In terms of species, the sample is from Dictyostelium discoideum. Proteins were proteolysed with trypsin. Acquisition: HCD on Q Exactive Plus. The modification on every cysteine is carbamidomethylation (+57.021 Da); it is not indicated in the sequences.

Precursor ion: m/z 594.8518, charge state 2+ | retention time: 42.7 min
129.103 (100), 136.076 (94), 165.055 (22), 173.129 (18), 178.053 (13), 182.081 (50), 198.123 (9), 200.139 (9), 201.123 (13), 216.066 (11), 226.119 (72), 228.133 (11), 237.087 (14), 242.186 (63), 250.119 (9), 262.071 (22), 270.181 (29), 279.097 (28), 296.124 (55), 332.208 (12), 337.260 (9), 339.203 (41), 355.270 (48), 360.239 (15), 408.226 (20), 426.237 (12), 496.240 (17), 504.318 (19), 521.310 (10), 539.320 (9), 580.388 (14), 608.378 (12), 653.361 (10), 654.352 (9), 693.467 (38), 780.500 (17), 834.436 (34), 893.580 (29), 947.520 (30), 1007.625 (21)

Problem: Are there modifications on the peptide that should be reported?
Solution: No, there is none to report.

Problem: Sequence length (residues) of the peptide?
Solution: 10 residues in total.

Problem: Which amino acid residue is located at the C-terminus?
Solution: Tyrosine, written Y.

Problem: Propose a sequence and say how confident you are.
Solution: IKIPQISINY
Posterior probability: 0.99

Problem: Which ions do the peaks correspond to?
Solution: 136.08 imm. Y | 226.12 PQ internal | 242.19 b2 | 296.12 y2 | 182.08 y1 | 355.27 b3 | 339.20 IPQ internal | 693.47 b6 | 834.44 y7 | 947.52 y8 | 893.58 b8 | 279.10 y2-NH3 | 1007.63 b9 | 504.32 b9++ | 173.13 IS-CO internal | 496.24 y4 | 780.50 b7 | 580.39 b5 | 201.12 IS internal | 426.24 PQIS internal | 228.13 IN internal | 653.36 PQISIN internal | 337.26 b3-H2O | 539.32 PQISI internal | 198.12 PQ-CO internal | 200.14 IN-CO internal

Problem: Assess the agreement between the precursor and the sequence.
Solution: A theoretical m/z of 594.8530 puts the error at -2.0 ppm.